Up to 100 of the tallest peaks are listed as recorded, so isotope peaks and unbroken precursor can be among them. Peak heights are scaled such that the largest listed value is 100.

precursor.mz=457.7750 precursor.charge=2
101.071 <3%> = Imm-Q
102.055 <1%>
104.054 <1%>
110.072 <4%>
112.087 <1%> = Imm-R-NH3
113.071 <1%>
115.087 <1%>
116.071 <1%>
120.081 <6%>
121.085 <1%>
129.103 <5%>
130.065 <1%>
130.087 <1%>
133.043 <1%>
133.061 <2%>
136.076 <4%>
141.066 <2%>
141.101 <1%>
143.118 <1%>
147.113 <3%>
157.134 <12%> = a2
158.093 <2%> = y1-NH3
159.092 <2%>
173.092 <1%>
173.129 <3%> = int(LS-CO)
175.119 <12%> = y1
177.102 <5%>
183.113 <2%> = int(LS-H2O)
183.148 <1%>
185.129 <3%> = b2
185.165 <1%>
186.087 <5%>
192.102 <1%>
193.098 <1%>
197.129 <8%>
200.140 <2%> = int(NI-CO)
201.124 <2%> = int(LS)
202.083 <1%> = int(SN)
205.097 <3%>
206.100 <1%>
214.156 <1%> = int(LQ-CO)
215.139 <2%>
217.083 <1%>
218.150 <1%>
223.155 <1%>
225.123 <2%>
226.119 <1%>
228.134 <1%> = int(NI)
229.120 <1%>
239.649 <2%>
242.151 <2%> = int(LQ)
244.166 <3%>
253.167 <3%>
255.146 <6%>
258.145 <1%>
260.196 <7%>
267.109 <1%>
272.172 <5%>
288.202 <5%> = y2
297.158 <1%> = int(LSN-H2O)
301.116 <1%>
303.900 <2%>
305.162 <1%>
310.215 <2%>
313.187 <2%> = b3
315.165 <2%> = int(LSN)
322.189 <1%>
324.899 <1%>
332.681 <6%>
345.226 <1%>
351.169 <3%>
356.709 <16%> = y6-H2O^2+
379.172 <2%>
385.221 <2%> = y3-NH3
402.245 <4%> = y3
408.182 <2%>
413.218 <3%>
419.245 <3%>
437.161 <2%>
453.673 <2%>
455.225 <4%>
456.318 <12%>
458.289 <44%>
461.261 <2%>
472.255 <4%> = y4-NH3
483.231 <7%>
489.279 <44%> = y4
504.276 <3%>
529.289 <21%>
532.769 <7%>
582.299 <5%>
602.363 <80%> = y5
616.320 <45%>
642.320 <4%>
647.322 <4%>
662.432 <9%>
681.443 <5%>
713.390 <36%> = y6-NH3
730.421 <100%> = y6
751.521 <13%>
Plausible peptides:
- ALQLSNIR (99%)
Modified residues: none | Chemical formula: C39H71N13O12 | Theoretical neutral mass: 913.5345 Da | Mass error: +1.0 ppm | Explained intensity: 52% | Bonds covered: 6 of 7 | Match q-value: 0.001 | Protein match: RNA helicase (PPAR00522_LOCUS5932, A0A7S0UVH6) | Measured neutral mass: 913.535 Da

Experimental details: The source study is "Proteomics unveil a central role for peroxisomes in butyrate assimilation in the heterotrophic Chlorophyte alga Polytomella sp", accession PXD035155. Sample species: Polytomella sp. SAG 198.80. The study asks which metabolic pathways let the non-photosynthetic green alga Polytomella sp. assimilate butyrate, a volatile fatty acid found in dark fermentation effluents. Cells were grown on acetate or butyrate at 1 gC/L, sampled in exponential phase and compared by label-free quantitative proteomics, with three biological replicates per carbon source. Conditions of this sample: strain: SAG 198.80; material: cells; medium: HAP medium with acetate (1 gC/L); time: exponential growth phase. Proteins were cut into peptides with trypsin. For these measurements the instrument was Q Exactive HF.